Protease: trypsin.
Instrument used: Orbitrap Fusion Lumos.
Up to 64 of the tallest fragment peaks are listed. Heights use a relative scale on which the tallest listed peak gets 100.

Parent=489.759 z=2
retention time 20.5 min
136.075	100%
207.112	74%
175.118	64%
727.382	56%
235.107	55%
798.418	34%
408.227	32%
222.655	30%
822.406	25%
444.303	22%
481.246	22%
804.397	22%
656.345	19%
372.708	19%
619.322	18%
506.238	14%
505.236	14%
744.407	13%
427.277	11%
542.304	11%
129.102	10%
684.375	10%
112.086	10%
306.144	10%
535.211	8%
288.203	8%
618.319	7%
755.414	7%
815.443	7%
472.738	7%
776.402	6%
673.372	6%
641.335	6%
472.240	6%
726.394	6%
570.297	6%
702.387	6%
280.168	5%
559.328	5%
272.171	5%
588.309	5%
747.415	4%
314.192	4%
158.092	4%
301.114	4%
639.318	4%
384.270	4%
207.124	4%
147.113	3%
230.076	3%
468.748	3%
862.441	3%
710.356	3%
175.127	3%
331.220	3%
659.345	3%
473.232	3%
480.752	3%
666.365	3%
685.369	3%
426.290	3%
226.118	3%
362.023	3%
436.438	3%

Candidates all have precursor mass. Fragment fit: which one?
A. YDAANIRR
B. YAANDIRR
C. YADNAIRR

B fits best. b and y ions matched: 7 for A, 14 for B and 10 for C.

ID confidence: 0.99
Identified fragments: 136.075: Imm-Y, 207.112: a2, 175.118: y1, 727.382: y6-NH3, 235.107: b2, 798.418: y7-NH3, 408.227: y7++, 444.303: y3, 481.246: precursor-NH3++, 804.397: b7, 656.345: y5-NH3, 372.708: y6++, 744.407: y6, 427.277: y3-NH3, 542.304: y4-NH3, 112.086: Imm-R-NH3, 306.144: b3, 535.211: b5, 815.443: y7, 776.402: a7, 673.372: y5, 726.394: y6-H2O, 280.168: y4++, 559.328: y4, 314.192: y2-NH3, 158.092: y1-NH3, 301.114: internal-AND, 230.076: internal-ND, 331.220: y2, 480.752: precursor-H2O++, 426.290: y3-H2O